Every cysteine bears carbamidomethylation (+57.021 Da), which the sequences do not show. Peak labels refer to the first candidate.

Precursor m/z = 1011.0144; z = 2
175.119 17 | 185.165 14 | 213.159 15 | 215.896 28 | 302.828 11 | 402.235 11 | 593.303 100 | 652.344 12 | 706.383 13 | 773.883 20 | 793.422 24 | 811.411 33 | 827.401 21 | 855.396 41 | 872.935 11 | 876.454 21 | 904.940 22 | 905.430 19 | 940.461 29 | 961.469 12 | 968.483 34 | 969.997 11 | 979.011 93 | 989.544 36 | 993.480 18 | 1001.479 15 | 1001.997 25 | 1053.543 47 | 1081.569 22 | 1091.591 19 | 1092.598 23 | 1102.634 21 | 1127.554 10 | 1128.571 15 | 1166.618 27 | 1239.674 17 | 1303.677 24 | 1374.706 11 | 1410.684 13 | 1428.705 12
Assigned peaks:
175.119  y1
593.303  y5
706.383  y6
793.422  y7
940.461  y8
1053.543  y9
1166.618  y10
1303.677  y11
652.344  y11++
1374.706  y12
773.883  y14++
904.940  y16++
961.469  y17++
213.159  b2
855.396  b8
968.483  b9
1081.569  b10
1428.705  b13
876.454  y8-CH4SO
989.544  y9-CH4SO
872.935  y16-CH4SO++
1410.684  b13-H2O
185.165  a2
827.401  a8
979.011  p-CH4SO++
1001.997  p-H2O++
Plausible peptides:
1) VLFDGDAHILM[Oxidation]SIPSSFR	confident, 99%
Modified residues: oxidation on M11
Monoisotopic mass: 2020.0088 Da
Error: +2.7 ppm
Backbone bonds with an ion: 12 of 17
Species: Mus musculus
Neutral mass: 2020.014 Da
Order taken from the database: F3-D4, G5-D6, P14-F17

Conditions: The sample was sourced from Mus musculus. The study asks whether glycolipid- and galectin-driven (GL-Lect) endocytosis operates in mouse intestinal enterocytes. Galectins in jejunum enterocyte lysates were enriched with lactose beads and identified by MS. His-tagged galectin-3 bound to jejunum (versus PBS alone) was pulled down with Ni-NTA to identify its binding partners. The sample: strain: C57BL/6; material: jejunum enterocytes. Digestion of the proteins employed trypsin. The technique used to fragment the peptides was HCD.